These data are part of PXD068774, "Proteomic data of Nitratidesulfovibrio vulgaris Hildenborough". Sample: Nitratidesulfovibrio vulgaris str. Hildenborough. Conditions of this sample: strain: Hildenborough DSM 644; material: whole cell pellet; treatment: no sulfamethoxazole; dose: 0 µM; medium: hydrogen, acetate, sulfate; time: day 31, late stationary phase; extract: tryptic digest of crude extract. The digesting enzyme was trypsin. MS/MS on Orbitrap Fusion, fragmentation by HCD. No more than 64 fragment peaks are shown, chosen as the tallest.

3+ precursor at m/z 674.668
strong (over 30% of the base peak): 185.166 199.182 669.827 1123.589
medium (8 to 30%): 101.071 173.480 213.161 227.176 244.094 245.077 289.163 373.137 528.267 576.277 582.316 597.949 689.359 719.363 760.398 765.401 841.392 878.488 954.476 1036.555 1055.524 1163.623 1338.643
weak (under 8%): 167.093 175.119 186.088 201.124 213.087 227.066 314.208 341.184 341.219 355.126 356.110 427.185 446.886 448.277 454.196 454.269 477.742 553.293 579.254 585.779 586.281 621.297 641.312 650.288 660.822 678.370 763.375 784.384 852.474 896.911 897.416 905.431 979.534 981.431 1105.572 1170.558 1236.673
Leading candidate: LVQDEVPADTH[Carbamidomethyl]ALSAENR
Assignment confidence: 90%
PTMs: carbamidomethylation on H11
Elemental formula: C84H136N26O32
Theoretical neutral mass: 2020.9814 Da
Intensity explained: 52%
Cleavages seen: 13 of 17
Species: Nitratidesulfovibrio vulgaris
Observed mass: 2020.982 Da
Residues the ladder does not order: L1-V2, D4-E5, S14-E16
Annotation:
101.071	Q immonium
175.119	y1
185.166	a2
201.124	int(LS)
213.161	b2
227.066	int(DE-H2O)
244.094	int(QD)
245.077	int(DE)
289.163	y2
341.219	b3
355.126	int(QDE-H2O)
373.137	int(QDE)
477.742	y8++
528.267	y9++
576.277	y5
579.254	int(PADTH[Carbamidomethyl])
585.779	y10++
621.297	y11++
650.288	int(PADTH[Carbamidomethyl]A)
660.822	y12-H2O++
669.827	y12++
689.359	y6
719.363	y13++
760.398	y7
841.392	y15++
896.911	y16-NH3++
897.416	y16-NH3++ isotope
905.431	y16++
954.476	y8
1055.524	y9
1170.558	y10
1338.643	y12